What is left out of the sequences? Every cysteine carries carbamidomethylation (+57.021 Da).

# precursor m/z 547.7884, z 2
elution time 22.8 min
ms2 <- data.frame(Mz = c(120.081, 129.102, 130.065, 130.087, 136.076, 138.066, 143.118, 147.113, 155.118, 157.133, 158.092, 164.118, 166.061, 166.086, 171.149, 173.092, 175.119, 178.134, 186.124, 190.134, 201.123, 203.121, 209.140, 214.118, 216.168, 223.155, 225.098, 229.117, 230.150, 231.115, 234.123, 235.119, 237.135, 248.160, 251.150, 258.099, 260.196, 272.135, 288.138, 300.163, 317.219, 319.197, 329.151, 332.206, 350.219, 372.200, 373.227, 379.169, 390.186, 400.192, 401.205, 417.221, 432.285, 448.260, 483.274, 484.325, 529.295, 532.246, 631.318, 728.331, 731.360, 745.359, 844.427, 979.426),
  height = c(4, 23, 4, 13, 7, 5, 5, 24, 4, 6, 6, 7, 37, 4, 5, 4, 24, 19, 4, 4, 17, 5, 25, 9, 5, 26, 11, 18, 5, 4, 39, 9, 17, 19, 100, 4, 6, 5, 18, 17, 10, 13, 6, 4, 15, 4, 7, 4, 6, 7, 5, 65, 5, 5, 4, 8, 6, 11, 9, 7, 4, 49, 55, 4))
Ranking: {"LHVNVDAGNR": "almost certain, 99%"}
Modifications: none
Molecular formula: C45H75N17O15
Error: -0.6 ppm
Matched intensity: 50%
Bonds covered: 6 of 9
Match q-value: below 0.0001
Interpreted peaks: y1 +R at 175.119 | y4 +AGN at 417.221 | y5 +D at 532.246 | y6 +V at 631.318 | y7 +N at 745.359 | y8 +V at 844.427 | b2 +LH at 251.150 | b3 +V at 350.219 | y1-NH3 at 158.092 | y2-NH3 at 272.135 | y4-NH3 at 400.192 | y7-NH3 at 728.331 | b3-H2O at 332.206 | a2 at 223.155 | internal VN-CO at 186.124 | internal HV-CO at 209.140 | internal VN at 214.118 | internal HV at 237.135

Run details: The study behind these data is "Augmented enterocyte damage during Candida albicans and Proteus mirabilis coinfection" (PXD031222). Species in the dataset: Candida albicans and Proteus mirabilis HI4320. Conditions of this sample: strain: HI4320; medium: KBM cell culture medium; treatment: none (unconditioned medium); time: 5 h. Proteins were proteolysed with trypsin. Spectra from Q Exactive HF.